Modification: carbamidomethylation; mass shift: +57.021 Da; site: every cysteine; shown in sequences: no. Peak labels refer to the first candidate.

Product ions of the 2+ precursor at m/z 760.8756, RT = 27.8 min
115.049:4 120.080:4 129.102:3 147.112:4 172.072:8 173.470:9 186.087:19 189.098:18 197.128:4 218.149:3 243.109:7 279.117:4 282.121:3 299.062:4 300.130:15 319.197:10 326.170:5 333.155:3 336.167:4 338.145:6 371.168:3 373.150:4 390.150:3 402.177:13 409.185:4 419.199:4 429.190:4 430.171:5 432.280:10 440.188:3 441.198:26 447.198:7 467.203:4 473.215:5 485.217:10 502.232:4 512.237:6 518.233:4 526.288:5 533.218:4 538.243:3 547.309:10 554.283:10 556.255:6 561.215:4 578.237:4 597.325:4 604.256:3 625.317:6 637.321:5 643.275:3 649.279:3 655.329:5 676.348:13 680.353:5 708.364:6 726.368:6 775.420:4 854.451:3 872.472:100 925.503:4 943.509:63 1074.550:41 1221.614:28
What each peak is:
147.112  y1 +K
218.149  y2 +A
319.197  y3 +T
432.280  y4 +I
547.309  y5 +D
676.348  y6 +E
775.420  y7 +V
872.472  y8 +P
943.509  y9 +A
1074.550  y10 +M
1221.614  y11 +F
115.049  b2 +GG
172.072  b3 +G
300.130  b4 +Q
447.198  b5 +F
578.237  b6 +M
649.279  b7 +A
129.102  y1-18
854.451  y8-18
925.503  y9-18
282.121  b4-18
429.190  b5-18
430.171  b5-17
561.215  b6-17
186.087  int. GQ
197.128  int. PV
243.109  int. GGQ
279.117  int. FM
326.170  int. PVE
333.155  int. GQF
441.198  int. PVED
554.283  int. PVEDI
655.329  int. PVEDIT
120.080  immonium F
Leading candidate: GGGQFMAPVEDITAK (prob. 0.99)
Chemical formula: C66H105N17O22S
Calculated mass: 1519.7341 Da
Intensity explained: 73%
Cleavages seen: 13 of 14
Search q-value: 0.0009
Species: Mus musculus
Measured neutral mass: 1519.737 Da
Order not shown by the fragments: none

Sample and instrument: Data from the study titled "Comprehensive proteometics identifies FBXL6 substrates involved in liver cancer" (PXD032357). The sample was sourced from Mus musculus. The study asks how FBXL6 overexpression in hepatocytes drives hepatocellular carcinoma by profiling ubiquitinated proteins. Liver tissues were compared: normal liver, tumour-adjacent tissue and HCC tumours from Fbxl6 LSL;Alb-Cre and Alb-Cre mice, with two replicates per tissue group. Conditions of this sample: material: liver tissue; health: normal tissue. The protein sample was treated with trypsin for digestion. MS2 spectra: HCD, acquired on Orbitrap Fusion.